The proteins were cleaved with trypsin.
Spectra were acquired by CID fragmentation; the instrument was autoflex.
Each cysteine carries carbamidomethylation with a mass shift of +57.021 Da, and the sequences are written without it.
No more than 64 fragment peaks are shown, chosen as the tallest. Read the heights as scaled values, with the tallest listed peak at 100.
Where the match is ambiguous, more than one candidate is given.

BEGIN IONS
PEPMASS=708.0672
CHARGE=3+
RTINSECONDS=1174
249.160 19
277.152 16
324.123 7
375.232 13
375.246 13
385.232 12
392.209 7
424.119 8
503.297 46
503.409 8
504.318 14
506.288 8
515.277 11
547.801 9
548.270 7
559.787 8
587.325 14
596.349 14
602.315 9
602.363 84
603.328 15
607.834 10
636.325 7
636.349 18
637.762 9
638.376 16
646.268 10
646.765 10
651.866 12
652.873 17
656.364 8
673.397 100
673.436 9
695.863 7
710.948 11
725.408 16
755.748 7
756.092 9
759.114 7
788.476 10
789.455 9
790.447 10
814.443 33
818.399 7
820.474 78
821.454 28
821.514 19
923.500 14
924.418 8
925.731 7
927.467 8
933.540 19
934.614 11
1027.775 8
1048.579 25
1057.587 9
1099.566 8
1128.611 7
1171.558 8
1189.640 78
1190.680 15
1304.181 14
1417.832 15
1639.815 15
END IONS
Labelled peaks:
m/z 375.232: y3+
m/z 503.297: y4+
m/z 602.363: y5+
m/z 673.397: y6+
m/z 820.474: y7+
m/z 933.540: y8+
m/z 1048.579: y9+
m/z 277.152: b2+
m/z 548.270: b5+
m/z 789.455: b7+
m/z 1189.640: b11+
m/z 651.866: b12++
m/z 725.408: b13++
m/z 656.364: y6-NH3+
m/z 1057.587: b10-NH3+
m/z 249.160: a2+
ID: YLVGDKITLADLFAVQSIR [firm]
Modifications: none
Molecular formula: C98H160N24O28
Monoisotopic mass: 2121.1834 Da
Cleavages seen: 10 of 18
Neutral mass: 2121.180 Da
Residues whose order the peaks leave open: Y1-L2, V3-D5, K6-I7, T8-A10, S17-R19